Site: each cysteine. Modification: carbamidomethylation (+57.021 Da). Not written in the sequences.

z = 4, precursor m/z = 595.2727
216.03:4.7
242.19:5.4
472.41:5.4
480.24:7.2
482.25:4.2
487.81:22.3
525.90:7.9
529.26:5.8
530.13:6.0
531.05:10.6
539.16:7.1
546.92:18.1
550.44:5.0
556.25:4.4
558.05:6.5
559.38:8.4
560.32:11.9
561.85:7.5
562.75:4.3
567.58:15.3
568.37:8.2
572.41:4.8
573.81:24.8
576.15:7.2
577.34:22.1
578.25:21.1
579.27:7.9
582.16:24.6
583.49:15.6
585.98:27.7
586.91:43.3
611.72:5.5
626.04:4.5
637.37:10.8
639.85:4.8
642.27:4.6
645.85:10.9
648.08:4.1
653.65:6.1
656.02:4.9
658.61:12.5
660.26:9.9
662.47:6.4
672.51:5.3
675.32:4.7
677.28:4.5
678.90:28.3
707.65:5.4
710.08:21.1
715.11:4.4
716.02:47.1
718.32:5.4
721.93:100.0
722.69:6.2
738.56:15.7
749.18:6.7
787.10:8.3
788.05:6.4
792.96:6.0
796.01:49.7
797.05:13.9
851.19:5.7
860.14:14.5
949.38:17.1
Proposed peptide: SQESDIQN[Deamidated]GQQTEQREEDKK - 0.65; SQESDIQNGQ[Deamidated]QTEQREEDKK - 0.15
Identified fragments for the first candidate: [(721.93, "y18^3"), (796.01, "y13^2"), (678.90, "y17^3"), (573.81, "y14^3"), (710.08, "y11^2"), (738.56, "y12^2"), (860.14, "y14^2"), (645.85, "y10^2"), (660.26, "b6"), (530.13, "b5-NH3"), (529.26, "b5-H2O"), (216.03, "b2"), (642.27, "b6-H2O")]

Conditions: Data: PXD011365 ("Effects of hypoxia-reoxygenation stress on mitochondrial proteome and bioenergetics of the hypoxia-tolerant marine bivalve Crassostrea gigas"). Sample origin: Magallana gigas. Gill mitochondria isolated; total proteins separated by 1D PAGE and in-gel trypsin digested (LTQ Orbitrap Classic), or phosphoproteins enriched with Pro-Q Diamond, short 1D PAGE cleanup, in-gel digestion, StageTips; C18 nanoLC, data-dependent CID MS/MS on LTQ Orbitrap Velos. The sample: material: gill mitochondria; extract: phosphoprotein-enriched mitochondrial proteins. Digest: trypsin. Fragments were measured at unit resolution, so match them within 0.5 m/z.